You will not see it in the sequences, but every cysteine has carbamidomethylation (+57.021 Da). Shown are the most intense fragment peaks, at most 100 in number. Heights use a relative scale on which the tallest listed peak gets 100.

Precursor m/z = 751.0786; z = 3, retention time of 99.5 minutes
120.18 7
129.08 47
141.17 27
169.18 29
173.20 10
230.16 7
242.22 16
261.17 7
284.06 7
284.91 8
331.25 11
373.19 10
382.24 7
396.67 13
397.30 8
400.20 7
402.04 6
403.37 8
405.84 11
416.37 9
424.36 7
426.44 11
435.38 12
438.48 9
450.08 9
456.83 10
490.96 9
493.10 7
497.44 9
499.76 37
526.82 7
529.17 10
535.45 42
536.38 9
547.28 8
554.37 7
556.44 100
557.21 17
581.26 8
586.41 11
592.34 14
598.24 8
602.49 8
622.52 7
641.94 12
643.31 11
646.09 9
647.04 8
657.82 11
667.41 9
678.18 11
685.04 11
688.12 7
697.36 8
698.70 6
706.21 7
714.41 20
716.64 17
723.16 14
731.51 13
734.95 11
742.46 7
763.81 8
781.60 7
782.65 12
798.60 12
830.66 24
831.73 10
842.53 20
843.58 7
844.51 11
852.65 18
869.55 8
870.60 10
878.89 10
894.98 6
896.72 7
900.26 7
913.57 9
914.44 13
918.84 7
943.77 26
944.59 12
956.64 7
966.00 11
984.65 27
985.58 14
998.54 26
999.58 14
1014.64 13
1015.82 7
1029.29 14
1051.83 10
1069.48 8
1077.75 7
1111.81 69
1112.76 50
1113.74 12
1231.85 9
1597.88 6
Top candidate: [+43.0058]-LKPEGETAEAAPALDTLVAALK
Reliability: highly likely, 90%
Other candidates: nothing close
Molecular formula: C99H167N25O34
Calculated mass: 2250.2107 Da
Error: +1.4 ppm
Cleavages seen: 12 of 21
Protein: Chaperone protein HtpG (htpG, A9W1H7)
Position in protein: 487-508
Measured neutral mass: 2250.214 Da
Order not shown by the fragments: L1-P3, E4-G5, D15-A19, A20-K22
Peak assignments: 331.25 -> y3+ +ALK, 830.66 -> y8+, 943.77 -> y9+ +L, 1014.64 -> y10+ +A, 1111.81 -> y11+ +P, 556.44 -> y11++, 592.34 -> y12++ +A, 842.53 -> y17++, 382.24 -> b3+ +[+43.0058]-LKP, 284.91 -> b5++ +EG, 697.36 -> b6+ +E, 798.60 -> b7+ +T, 869.55 -> b8+ +A, 435.38 -> b8++, 998.54 -> b9+ +E, 499.76 -> b9++, 1069.48 -> b10+ +A, 535.45 -> b10++, 698.70 -> y7-NH3+, 781.60 -> b7-NH3+, 646.09 -> b13-H2O++, 129.08 -> a1+ or y1-H2O+, 831.73 -> y8+ iso1, 944.59 -> y9+ iso1, 999.58 -> b9+ iso1, 1015.82 -> y10+ iso1, 1112.76 -> y11+ iso1

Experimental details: Organism(s): Methylorubrum extorquens PA1. Recorded for this sample: strain: PA1; material: bacterial cells. Peptides were generated by digestion with trypsin. Instrument = Orbitrap Fusion; fragmentation = HCD. MS2 resolution: low (0.5 m/z tolerance).